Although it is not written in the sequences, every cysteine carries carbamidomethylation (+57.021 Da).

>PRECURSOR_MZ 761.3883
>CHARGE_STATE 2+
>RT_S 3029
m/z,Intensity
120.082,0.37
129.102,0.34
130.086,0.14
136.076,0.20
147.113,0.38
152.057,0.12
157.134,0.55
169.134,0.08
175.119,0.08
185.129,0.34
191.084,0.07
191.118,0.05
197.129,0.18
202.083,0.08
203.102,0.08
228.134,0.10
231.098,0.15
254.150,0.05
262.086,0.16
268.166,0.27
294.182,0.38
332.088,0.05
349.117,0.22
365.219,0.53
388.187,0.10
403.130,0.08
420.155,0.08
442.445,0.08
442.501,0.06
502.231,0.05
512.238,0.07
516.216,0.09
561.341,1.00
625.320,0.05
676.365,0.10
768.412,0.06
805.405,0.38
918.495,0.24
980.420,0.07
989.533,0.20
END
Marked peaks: y1 = 147.113, y2 = 294.182, y3 = 365.219, y5 = 561.341, y6 = 676.365, y7 = 805.405, y8 = 918.495, y9 = 989.533, b2 = 185.129, y1-H2O = 129.102, y1-NH3 = 130.086, b3-H2O = 254.150, b5-NH3 = 516.216, a2 = 157.134, int(PV-CO) = 169.134, int(PV) = 197.129, int(SN) = 202.083, int(NM[Oxidation]) = 262.086, int(PVA) = 268.166, int(SNM[Oxidation]) = 349.117, int(SNM[Oxidation]A) = 420.155, immonium F = 120.082
Rank 1: ALSNM[Oxidation]AIEDPVAFK
Conf.: high, 99%
Alternatives: none
Modified residues: oxidation on M5
Chemical formula: C67H108N16O22S
Calculated monoisotopic mass: 1520.7545 Da
Explained intensity: 80%
Bond coverage: 9 of 13
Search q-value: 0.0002
Precursor neutral mass: 1520.762 Da
Residues whose order the peaks leave open: A1-L2, S3-M5, P10-V11

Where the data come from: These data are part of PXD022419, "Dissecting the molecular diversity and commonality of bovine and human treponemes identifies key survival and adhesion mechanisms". Conditions of this sample: organism: Treponema sp. T19; material: cell pellet. Enzymatic digestion was performed using trypsin. Instrument = Q Exactive.